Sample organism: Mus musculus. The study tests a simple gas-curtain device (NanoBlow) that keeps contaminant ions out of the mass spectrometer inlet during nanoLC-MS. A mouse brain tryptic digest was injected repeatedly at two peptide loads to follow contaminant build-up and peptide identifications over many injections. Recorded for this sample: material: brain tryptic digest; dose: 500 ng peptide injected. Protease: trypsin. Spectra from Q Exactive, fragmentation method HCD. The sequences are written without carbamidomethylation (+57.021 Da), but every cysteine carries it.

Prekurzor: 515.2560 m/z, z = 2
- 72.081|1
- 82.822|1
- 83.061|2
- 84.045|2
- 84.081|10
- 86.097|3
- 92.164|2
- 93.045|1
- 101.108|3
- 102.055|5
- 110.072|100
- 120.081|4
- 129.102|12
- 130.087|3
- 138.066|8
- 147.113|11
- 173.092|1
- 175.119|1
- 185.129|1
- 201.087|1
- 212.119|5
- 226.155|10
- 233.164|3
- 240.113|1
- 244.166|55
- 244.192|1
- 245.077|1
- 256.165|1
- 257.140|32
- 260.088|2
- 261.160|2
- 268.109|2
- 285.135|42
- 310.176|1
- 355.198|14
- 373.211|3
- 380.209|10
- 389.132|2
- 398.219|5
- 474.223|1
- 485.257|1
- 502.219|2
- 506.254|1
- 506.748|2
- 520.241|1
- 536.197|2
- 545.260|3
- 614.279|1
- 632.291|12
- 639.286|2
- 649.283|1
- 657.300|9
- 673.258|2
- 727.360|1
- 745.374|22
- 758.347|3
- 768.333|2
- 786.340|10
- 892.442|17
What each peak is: 147.113 (y1 +K); 244.166 (y2 +P); 373.211 (y3 +E); 545.260 (y5 +GD); 632.291 (y6 +S); 745.374 (y7 +I); 892.442 (y8 +F); 285.135 (b2 +HF); 398.219 (b3 +I); 485.257 (b4 +S); 657.300 (b6 +GD); 786.340 (b7 +E); 129.102 (y1-H2O); 130.087 (y1-NH3); 226.155 (y2-H2O); 355.198 (y3-H2O); 614.279 (y6-H2O); 727.360 (y7-H2O); 380.209 (b3-H2O); 639.286 (b6-H2O); 768.333 (b7-H2O); 257.140 (a2); 758.347 (a7); 506.254 (prec-H2O++); 233.164 (internal-FI-CO); 245.077 (internal-DE); 260.088 (internal-SGD); 261.160 (internal-FI); 389.132 (internal-SGDE); 84.045 (imm E-H2O); 84.081 (imm K-NH3); 86.097 (imm L/I); 101.108 (imm K); 102.055 (imm E); 110.072 (imm H); 120.081 (imm F)
Candidate: HFISGDEPK, almost certain
Theoretical neutral mass: 1028.4927 Da
Precursor mass error: +4.6 ppm
Intensity explained: 91%
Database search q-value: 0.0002
Protein match: 2',3'-cyclic-nucleotide 3'-phosphodiesterase (Cnp, P16330)